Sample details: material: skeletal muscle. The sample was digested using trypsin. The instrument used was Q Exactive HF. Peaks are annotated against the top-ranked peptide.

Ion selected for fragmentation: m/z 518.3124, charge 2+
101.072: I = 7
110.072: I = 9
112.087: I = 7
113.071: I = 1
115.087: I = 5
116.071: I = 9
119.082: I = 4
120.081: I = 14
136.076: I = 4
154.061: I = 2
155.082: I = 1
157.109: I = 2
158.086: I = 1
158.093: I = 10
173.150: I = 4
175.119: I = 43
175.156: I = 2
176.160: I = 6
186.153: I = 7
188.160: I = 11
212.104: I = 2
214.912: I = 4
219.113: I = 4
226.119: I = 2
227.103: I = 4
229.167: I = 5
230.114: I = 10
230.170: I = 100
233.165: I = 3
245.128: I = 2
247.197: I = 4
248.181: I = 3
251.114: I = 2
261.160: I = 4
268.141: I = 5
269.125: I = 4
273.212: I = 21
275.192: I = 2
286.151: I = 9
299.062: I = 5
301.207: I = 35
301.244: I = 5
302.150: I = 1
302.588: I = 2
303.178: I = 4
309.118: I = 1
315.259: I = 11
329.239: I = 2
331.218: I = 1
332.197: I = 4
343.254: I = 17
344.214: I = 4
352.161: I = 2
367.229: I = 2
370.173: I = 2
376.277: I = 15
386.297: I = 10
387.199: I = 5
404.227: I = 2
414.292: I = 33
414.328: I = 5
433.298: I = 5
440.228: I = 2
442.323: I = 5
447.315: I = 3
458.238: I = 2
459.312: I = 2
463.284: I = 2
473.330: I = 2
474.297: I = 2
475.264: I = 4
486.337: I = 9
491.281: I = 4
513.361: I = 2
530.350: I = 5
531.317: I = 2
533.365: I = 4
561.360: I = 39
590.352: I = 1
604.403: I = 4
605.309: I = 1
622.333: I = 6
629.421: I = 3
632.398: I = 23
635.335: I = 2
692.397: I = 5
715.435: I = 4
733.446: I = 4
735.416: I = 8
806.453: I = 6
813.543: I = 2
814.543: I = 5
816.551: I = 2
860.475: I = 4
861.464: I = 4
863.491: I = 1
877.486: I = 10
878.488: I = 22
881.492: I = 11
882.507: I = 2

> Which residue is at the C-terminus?
Arginine (R).

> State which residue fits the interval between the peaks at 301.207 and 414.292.
Taking the difference yields 113.085, in agreement with leucine or isoleucine (L/I), residue mass 113.084.

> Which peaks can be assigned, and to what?
175.12 [y1 +R] | 303.18 [y2 +Q] | 404.23 [y3 +T] | 475.26 [y4 +A] | 622.33 [y5 +F] | 735.42 [y6 +I] | 301.21 [b1 +[+229.1629]-A] | 414.29 [b2 +I] | 561.36 [b3 +F] | 632.40 [b4 +A] | 733.45 [b5 +T] | 157.11 [y1-H2O] | 158.09 [y1-NH3] | 286.15 [y2-NH3] | 387.20 [y3-NH3] | 458.24 [y4-NH3] | 605.31 [y5-NH3] | 715.44 [b5-H2O] | 273.21 [a1] | 386.30 [a2] | 533.37 [a3] | 604.40 [a4] | 332.20 [internal IFA] | 101.07 [Q immonium] | 112.09 [R-NH3 immonium] | 120.08 [F immonium] | 230.17 [intact tag]

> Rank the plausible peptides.
[+229.1629]-AIFATQR
Match probability: 99%
Next best: -

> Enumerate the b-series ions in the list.
b1, b2, b3, b4 and b5.

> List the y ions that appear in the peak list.
y1, y2, y3, y4, y5 and y6.

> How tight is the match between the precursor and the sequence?
Against the calculated m/z of 518.3111, the error is +2.6 ppm.